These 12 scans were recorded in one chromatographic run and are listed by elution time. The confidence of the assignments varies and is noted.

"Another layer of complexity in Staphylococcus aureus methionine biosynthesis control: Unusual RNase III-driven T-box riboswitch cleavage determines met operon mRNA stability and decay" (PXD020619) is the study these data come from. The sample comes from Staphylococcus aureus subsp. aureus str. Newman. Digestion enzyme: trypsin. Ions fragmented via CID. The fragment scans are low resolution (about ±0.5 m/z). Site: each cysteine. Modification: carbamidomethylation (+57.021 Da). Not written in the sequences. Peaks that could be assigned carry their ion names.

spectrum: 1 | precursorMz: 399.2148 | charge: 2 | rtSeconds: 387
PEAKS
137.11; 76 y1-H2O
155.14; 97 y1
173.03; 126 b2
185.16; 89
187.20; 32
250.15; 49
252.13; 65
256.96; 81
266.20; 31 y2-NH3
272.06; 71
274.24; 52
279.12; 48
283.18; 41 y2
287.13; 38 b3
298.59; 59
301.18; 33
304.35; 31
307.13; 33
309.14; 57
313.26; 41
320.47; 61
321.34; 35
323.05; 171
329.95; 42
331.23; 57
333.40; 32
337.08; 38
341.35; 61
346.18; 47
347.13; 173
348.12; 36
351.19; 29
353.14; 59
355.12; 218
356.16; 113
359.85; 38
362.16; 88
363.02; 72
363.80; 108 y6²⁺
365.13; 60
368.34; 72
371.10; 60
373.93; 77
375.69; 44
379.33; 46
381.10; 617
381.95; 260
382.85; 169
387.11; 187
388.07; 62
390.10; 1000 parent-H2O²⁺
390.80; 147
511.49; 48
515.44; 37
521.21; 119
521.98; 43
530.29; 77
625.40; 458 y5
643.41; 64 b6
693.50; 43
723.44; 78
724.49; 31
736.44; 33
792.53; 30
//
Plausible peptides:
#1 ATNEVQK[Label:13C(6)15N(2)] 99%
Modifications: a heavy SILAC label on K7 | Calculated mass: 796.4170 Da | Neutral mass: 796.415 Da

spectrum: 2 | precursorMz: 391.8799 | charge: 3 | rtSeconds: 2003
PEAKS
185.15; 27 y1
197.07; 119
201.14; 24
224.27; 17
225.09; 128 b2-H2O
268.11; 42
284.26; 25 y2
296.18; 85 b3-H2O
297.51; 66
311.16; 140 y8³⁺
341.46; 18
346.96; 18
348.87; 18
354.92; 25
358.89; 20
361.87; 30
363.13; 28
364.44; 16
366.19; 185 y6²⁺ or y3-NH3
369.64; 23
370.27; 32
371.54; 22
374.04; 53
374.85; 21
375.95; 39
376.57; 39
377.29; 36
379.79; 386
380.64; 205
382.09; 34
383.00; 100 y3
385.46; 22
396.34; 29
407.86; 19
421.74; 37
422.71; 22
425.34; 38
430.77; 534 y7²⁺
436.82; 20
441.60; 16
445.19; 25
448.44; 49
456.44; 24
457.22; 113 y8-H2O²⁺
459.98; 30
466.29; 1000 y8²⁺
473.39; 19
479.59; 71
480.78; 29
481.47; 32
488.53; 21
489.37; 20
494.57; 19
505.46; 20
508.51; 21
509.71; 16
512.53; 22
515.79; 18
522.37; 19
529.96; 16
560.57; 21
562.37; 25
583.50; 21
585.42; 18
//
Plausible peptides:
#1 ELAEHPNVVR[Label:13C(6)15N(4)] 99%
Modifications: a heavy SILAC label on R10 | Calculated mass: 1172.6177 Da | Protein's organism: Staphylococcus aureus | Neutral mass: 1172.618 Da

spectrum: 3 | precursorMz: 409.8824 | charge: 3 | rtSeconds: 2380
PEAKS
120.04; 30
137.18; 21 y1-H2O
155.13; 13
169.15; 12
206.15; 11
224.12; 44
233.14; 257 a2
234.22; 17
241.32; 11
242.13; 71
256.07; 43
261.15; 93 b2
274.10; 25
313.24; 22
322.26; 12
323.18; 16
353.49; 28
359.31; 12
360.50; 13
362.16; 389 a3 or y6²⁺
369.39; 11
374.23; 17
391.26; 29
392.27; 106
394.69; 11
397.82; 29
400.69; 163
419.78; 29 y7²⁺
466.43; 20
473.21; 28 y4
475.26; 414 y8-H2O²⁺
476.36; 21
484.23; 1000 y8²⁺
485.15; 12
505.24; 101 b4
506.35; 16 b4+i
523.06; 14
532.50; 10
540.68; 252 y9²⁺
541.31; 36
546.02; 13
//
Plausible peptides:
#1 FIEDNK[Label:13C(6)15N(2)]NGFK[Label:13C(6)15N(2)] 99%
Modifications: a heavy SILAC label on K6 and a heavy SILAC label on K10 | Calculated mass: 1226.6266 Da | Protein's organism: Staphylococcus aureus | Neutral mass: 1226.625 Da

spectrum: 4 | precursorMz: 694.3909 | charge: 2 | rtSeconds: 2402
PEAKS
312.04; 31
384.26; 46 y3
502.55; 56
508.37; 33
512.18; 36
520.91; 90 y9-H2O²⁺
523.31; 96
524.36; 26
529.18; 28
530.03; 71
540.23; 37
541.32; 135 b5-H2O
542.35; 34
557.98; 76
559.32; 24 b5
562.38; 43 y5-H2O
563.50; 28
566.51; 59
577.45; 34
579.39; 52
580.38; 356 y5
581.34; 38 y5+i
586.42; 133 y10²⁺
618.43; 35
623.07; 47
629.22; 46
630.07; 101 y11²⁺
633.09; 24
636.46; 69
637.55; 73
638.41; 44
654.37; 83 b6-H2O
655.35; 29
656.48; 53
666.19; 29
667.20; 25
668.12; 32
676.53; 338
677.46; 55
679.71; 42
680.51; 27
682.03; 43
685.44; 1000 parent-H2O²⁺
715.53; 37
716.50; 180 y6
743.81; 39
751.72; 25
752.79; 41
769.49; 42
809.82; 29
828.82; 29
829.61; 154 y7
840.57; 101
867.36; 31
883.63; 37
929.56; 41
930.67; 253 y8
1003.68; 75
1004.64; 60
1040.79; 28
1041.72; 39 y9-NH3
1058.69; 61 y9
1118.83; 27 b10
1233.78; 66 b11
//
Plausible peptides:
#1 ESIQTLK[Label:13C(6)15N(2)]PVNDK[Label:13C(6)15N(2)] 99%
Modifications: a heavy SILAC label on K7 and a heavy SILAC label on K12 | Calculated mass: 1386.7689 Da | Protein's organism: Staphylococcus aureus | Neutral mass: 1386.767 Da

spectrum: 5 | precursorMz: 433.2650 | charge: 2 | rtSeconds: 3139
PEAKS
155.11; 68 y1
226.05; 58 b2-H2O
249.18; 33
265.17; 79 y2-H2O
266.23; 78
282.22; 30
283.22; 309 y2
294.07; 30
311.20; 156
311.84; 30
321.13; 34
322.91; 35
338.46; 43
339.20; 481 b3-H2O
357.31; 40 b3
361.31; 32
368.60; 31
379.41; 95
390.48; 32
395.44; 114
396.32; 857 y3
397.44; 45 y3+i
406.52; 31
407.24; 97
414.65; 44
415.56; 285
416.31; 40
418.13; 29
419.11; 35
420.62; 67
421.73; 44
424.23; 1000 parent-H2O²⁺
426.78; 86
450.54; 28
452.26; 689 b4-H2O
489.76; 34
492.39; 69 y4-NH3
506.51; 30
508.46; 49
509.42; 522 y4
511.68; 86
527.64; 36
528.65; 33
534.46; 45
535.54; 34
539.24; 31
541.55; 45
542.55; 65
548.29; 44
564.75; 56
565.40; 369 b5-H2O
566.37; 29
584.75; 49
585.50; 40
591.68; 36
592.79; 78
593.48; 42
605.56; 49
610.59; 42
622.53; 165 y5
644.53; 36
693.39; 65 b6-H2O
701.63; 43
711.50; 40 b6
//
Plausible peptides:
#1 ENLLLQK[Label:13C(6)15N(2)] 99%
Modifications: a heavy SILAC label on K7 | Calculated mass: 864.5160 Da | Protein's organism: Staphylococcus aureus | Neutral mass: 864.515 Da

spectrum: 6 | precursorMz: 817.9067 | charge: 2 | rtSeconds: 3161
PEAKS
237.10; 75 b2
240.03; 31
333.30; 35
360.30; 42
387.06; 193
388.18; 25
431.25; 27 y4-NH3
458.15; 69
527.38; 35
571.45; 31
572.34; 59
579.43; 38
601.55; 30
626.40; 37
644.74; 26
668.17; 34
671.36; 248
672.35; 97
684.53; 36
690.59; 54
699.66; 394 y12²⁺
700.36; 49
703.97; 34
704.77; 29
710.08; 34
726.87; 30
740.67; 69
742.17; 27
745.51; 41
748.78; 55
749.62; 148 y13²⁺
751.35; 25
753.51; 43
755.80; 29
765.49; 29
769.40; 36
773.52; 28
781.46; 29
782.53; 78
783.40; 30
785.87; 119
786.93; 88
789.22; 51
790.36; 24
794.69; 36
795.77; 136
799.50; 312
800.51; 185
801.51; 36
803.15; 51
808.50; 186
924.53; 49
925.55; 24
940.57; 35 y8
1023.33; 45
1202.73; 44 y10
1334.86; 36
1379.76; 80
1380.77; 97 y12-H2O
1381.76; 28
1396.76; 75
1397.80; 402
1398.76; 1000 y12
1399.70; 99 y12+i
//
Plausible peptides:
#1 HVPVYVTEDM[Oxidation]VGHK[Label:13C(6)15N(2)] 98%
Modifications: oxidation on M10 and a heavy SILAC label on K14 | Calculated mass: 1633.8014 Da | Protein's organism: Staphylococcus aureus | Neutral mass: 1633.799 Da

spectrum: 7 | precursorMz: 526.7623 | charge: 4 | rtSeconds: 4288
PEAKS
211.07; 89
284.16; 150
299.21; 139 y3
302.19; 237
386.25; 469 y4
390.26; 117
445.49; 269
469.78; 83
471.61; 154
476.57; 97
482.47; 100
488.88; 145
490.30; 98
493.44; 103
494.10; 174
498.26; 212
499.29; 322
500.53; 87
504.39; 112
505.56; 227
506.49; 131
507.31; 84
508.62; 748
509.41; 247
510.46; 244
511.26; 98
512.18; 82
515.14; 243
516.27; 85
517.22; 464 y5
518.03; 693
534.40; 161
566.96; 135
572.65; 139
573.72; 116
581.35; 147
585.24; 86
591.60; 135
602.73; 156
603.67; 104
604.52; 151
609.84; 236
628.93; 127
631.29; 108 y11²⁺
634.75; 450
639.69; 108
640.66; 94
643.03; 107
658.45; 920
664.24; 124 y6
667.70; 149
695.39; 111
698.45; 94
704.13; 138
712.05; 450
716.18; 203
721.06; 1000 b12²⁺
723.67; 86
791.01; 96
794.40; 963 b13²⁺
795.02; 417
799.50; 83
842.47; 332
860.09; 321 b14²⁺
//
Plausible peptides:
#1 IAETEK[Label:13C(6)15N(2)]YPHVTYFMSGGR[Label:13C(6)15N(4)] 90%
Modifications: a heavy SILAC label on K6 and a heavy SILAC label on R18 | Calculated mass: 2103.0214 Da | Protein's organism: Staphylococcus aureus | Neutral mass: 2103.020 Da

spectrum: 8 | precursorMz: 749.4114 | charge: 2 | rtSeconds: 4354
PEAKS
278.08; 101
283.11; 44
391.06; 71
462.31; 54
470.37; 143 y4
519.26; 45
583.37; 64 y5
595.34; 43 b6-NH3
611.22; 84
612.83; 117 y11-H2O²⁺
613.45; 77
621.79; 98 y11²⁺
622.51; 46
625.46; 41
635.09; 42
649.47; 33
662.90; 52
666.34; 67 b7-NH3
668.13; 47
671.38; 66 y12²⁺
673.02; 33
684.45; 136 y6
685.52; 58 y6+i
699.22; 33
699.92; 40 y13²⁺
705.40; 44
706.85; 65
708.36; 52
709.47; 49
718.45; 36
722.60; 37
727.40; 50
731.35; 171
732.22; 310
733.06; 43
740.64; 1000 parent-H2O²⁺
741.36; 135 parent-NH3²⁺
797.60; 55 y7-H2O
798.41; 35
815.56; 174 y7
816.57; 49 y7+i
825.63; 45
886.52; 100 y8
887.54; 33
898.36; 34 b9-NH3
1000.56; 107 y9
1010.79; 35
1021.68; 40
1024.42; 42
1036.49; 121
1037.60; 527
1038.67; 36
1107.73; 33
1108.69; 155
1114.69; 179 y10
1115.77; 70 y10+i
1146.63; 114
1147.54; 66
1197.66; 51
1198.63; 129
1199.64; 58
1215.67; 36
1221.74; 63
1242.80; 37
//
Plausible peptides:
#1 VGVQNNAMTITLTK[Label:13C(6)15N(2)] 99%
Modifications: a heavy SILAC label on K14 | Calculated mass: 1496.8112 Da | Protein's organism: Staphylococcus aureus | Neutral mass: 1496.808 Da

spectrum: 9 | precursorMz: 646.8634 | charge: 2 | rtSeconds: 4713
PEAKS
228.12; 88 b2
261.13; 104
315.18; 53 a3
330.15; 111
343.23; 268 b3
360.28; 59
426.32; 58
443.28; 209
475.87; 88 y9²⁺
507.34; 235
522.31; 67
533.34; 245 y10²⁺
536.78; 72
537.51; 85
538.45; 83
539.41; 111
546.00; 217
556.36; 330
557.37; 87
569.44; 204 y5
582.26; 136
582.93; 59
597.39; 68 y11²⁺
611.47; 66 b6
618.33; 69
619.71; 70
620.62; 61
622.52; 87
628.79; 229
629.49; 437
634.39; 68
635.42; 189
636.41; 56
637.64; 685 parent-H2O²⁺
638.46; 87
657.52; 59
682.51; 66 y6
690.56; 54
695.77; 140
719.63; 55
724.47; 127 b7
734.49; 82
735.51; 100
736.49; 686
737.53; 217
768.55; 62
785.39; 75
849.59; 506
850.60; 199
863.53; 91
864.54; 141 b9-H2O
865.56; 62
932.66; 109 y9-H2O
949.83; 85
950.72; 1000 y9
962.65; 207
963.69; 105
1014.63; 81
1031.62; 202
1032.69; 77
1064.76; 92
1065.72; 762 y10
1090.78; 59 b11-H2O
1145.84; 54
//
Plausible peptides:
#1 VQDPGNLGTLIR[Label:13C(6)15N(4)] 65%
Neutral mass: 1291.712 Da

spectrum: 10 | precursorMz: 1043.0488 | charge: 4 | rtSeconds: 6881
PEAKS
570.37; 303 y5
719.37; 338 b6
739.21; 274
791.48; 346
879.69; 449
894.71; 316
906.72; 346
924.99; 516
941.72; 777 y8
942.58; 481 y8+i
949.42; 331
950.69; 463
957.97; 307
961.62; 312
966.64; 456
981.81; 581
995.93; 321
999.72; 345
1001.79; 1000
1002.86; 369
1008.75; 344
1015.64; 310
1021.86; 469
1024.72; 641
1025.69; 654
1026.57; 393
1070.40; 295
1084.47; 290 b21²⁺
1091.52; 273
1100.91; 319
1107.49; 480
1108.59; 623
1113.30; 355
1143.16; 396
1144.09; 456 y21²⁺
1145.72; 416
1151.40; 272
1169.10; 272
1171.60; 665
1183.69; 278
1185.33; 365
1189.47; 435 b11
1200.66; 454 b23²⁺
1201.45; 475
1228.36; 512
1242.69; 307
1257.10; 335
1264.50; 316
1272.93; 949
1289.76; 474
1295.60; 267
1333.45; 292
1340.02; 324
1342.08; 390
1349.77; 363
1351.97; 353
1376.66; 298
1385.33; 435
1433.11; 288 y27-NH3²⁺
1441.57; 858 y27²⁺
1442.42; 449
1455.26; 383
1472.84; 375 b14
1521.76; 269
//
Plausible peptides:
#1 QTIYVNPSGDNVIAPVLTGNLK[Label:13C(6)15N(2)]PNTDSNALIDQQNTSIK[Label:13C(6)15N(2)] 35%
Neutral mass: 4168.166 Da

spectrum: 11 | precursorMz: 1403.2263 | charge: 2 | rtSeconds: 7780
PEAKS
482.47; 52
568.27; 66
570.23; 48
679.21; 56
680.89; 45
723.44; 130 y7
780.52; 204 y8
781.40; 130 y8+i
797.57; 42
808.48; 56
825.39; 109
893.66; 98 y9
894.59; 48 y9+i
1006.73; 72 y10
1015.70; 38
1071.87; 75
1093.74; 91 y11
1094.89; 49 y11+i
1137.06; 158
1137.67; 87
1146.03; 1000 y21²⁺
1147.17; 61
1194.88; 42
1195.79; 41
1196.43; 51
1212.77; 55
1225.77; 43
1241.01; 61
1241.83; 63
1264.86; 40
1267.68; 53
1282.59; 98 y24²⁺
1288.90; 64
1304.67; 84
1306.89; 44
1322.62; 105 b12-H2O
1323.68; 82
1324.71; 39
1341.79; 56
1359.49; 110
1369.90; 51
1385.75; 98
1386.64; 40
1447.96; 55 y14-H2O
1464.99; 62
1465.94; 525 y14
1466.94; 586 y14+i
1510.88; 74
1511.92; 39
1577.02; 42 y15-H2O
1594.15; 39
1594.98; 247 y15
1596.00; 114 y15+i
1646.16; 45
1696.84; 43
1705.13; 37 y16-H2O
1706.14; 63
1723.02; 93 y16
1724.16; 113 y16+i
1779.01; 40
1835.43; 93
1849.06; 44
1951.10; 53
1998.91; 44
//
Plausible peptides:
#1 EISSVPENNLQEPQFSLLGPALEASK[Label:13C(6)15N(2)] 90%
Modifications: a heavy SILAC label on K26 | Calculated mass: 2804.4324 Da | Protein's organism: Staphylococcus aureus | Neutral mass: 2804.438 Da

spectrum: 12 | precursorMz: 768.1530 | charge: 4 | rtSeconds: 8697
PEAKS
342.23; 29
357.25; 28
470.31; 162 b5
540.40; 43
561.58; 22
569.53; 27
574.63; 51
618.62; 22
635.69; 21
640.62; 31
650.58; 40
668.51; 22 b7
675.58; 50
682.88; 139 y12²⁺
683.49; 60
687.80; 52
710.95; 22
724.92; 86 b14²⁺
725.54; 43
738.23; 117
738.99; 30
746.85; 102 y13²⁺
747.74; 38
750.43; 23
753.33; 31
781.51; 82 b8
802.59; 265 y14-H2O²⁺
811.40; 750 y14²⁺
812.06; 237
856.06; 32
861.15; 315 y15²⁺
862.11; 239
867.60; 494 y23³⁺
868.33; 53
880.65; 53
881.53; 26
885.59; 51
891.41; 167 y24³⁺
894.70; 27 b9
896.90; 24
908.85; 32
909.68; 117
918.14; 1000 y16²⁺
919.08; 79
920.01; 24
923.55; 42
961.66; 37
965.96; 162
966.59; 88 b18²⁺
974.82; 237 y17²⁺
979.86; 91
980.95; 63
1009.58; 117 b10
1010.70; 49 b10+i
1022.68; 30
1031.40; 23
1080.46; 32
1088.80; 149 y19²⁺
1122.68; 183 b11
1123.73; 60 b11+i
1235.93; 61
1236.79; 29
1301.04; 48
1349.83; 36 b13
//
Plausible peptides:
#1 LGDLAPTLLDLLNVEQPEDMTGESLIK[Label:13C(6)15N(2)]H 99%
Modifications: a heavy SILAC label on K27 | Calculated mass: 3068.5831 Da | Protein's organism: Staphylococcus aureus | Neutral mass: 3068.583 Da